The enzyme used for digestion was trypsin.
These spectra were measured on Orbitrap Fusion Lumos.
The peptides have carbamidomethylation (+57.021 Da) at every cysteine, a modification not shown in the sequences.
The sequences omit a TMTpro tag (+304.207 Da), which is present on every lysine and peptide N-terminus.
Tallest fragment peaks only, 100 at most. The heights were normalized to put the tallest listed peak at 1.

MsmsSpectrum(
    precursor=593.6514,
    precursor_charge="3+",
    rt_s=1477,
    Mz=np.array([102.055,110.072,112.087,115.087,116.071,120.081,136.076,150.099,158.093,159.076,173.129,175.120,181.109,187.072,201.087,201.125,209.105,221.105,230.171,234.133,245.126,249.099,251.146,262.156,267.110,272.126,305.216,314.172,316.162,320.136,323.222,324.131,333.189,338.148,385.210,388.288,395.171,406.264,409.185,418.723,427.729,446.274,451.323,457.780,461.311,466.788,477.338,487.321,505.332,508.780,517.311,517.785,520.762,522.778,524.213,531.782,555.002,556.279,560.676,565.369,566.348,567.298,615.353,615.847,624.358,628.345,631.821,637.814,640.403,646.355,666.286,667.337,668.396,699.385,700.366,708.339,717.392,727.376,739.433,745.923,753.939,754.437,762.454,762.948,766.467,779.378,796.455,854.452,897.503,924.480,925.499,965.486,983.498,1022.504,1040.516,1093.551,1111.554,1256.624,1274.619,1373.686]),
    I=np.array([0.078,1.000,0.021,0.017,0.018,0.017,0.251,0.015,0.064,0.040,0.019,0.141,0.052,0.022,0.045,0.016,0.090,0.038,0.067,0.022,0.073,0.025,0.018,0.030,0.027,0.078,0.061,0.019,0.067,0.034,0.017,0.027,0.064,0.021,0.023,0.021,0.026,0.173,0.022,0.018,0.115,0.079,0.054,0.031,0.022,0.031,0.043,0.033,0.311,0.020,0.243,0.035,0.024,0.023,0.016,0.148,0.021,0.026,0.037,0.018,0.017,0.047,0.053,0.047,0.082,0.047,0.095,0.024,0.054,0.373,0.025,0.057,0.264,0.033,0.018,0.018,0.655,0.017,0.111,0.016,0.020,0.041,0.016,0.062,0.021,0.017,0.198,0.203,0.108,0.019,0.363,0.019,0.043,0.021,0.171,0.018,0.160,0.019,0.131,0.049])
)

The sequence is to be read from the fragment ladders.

The precursor has m/z 593.6514 and charge 3+, which gives a neutral mass of 1777.932 Da.

Stepping through the y ions from the C-terminus, beginning from water plus a proton (19.018):
y1 175.120: +156.102 = R
y3 333.189: +158.069 = perhaps A + S, or G + T (order unknown)
y4 446.274: +113.085 = L/I
y5 517.311: +71.037 = A
y6 646.355: +129.044 = E
y7 717.392: +71.037 = A
y8 854.452: +137.060 = H
y9 983.498: +129.046 = E
y10 1040.516: +57.018 = G
y11 1111.554: +71.038 = A
y12 1274.619: +163.065 = Y
y13 1373.686: +99.067 = V
Step from the final y ion to the whole peptide (MH+): 405.25 = T with the terminal +304.21

In the b series, reading runs from the N-terminus and begins at a proton (1.007):
b1 406.264: +405.257 = T with the terminal +304.21
b2 505.332: +99.068 = V
b3 668.396: +163.064 = Y
b4 739.433: +71.037 = A
b5 796.455: +57.022 = G
b6 925.499: +129.044 = E

Putting the steps together: TVYAGEHAEAL<gap 158.069>R. This is not a full sequence. L = Leu or Ile.

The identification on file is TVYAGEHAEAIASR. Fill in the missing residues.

The gap of 158.069 is AS, calculated 158.069.
The peptide's calculated mass is 1777.928 Da.

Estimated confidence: secure, 99%
Assignments: 102.06 [immonium E], 110.07 [immonium H], 112.09 [immonium R-NH3], 136.08 [immonium Y], 158.09 [y1-NH3], 159.08 [AS internal], 175.12 [y1], 181.11 [HA-CO internal], 187.07 [GE internal], 201.09 [AE internal], 209.11 [HA internal], 245.13 [y2-NH3], 249.10 [EH-H2O internal], 267.11 [EH internal], 272.13 [AEA internal], 305.22 [cleaved tag], 314.17 [EAI internal], 316.16 [y3-NH3], 320.14 [EHA-H2O internal], 324.13 [GEH internal], 333.19 [y3], 338.15 [EHA internal], 385.21 [AEAI internal], 395.17 [AGEH internal], 406.26 [b1], 409.19 [HAEA internal], 418.72 [y8-H2O++], 427.73 [y8++], 446.27 [y4], 477.34 [a2], 487.32 [b2-H2O], 505.33 [b2], 517.31 [y5], 520.76 [y10++], 522.78 [b7-H2O++], 531.78 [b7++], 556.28 [y11++], 567.30 [b8++], 628.35 [y6-H2O], 631.82 [b9++], 637.81 [y12++], 640.40 [a3], 646.36 [y6], 667.34 [b10++], 668.40 [b3], 699.39 [y7-H2O], 700.37 [y7-NH3], 717.39 [y7], 739.43 [b4], 796.46 [b5], 854.45 [y8], 897.50 [a6], 925.50 [b6], 965.49 [y9-H2O], 983.50 [y9], 1022.50 [y10-H2O], 1040.52 [y10], 1093.55 [y11-H2O], 1111.55 [y11], 1274.62 [y12], 1373.69 [y13]